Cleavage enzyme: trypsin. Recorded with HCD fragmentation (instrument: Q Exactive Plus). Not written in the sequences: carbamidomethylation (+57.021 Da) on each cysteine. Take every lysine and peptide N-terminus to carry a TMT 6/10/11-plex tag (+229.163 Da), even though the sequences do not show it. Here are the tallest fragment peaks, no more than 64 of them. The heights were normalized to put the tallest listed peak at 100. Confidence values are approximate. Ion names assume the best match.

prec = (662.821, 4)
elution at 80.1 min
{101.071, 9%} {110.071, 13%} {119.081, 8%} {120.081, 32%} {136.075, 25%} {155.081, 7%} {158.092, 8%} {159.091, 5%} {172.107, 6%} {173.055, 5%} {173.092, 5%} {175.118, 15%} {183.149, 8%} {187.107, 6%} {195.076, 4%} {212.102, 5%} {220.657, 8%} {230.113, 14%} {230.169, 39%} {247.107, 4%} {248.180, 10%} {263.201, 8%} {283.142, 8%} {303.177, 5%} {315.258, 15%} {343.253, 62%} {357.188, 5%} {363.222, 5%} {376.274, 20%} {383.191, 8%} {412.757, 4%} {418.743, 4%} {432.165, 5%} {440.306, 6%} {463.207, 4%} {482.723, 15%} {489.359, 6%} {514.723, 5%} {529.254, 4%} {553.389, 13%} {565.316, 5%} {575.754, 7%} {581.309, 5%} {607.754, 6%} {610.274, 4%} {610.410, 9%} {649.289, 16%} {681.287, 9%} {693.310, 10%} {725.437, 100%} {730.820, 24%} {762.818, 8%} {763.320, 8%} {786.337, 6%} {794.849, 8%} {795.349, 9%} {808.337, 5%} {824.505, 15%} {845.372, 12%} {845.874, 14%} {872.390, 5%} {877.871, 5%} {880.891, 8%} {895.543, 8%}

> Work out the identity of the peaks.
175.118 (y(1)), 303.177 (y(3)), 463.207 (y(4)), 610.274 (y(5)), 514.723 (y(8) 2+), 607.754 (y(10) 2+), 681.287 (y(11) 2+), 762.818 (y(12) 2+), 343.253 (b(1)), 440.306 (b(2)), 553.389 (b(3)), 610.410 (b(4)), 725.437 (b(5)), 824.505 (b(6)), 895.543 (b(7)), 158.092 (y(1)-NH3), 693.310 (y(6)-CH4SO), 808.337 (y(7)-CH4SO), 482.723 (y(8)-CH4SO 2+), 575.754 (y(10)-CH4SO 2+), 649.289 (y(11)-CH4SO 2+), 730.820 (y(12)-CH4SO 2+), 315.258 (a(1)), 155.081 (internal AT-H2O), 173.055 (internal GD), 173.092 (internal AT), 212.102 (internal TQ-H2O), 230.113 (internal TQ), 383.191 (internal PIGD), 101.071 (Imm-Q), 120.081 (Imm-F), 136.075 (Imm-Y), 230.169 (intact tag), 763.320 (y(12) 2+ 13C)

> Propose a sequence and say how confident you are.
LPIGDVATQYFADRDM[+15.9949]FCAGR, probability 0.99

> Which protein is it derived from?
T-complex protein 1 subunit eta (Cct7, P80313), residues 293 to 313.

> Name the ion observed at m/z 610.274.
m/z: 610.274 | Ion: y(5) | Description: the last 5 residues (FCAGR), charge 1+

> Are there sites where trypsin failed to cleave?
It contains 1, located after R14.

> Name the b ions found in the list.
b1, b2, b3, b4, b5, b6 and b7.